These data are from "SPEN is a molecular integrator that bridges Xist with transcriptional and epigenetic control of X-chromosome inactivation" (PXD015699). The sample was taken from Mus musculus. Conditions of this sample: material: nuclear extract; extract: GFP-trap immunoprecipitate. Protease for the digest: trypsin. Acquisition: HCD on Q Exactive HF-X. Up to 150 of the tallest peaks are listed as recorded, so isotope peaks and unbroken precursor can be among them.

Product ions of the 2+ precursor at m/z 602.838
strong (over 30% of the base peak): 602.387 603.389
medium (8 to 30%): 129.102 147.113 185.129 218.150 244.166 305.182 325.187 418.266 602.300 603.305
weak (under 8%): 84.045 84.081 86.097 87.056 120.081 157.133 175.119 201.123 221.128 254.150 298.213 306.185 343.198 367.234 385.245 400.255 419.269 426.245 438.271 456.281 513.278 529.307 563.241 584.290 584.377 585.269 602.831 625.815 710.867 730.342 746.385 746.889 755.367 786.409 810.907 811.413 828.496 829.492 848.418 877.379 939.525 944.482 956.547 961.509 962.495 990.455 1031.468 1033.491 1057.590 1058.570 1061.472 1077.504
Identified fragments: 147.11 is y_1 | 244.17 is y_2 | 828.50 is y_8 | 956.55 is y_9 | 1057.59 is y_10 | 529.31 is y_10++ | 848.42 is b_8 | 961.51 is b_9 | 1058.57 is b_10 | 129.10 is y_1-H2O | 939.53 is y_9-NH3 | 944.48 is b_9-NH3 | 221.13 is a_2 | 84.05 is Q-NH3 immonium | 84.08 is K-NH3 immonium | 86.10 is L/I immonium | 120.08 is F immonium | 829.49 is y_8 iso1
Assignment: FTQSQAGKIPK - high
Mods: none; Molecular formula: C54H89N15O16; Explained intensity: 15%; Taxon: Mus musculus; Stretches of unproven order: S4-K8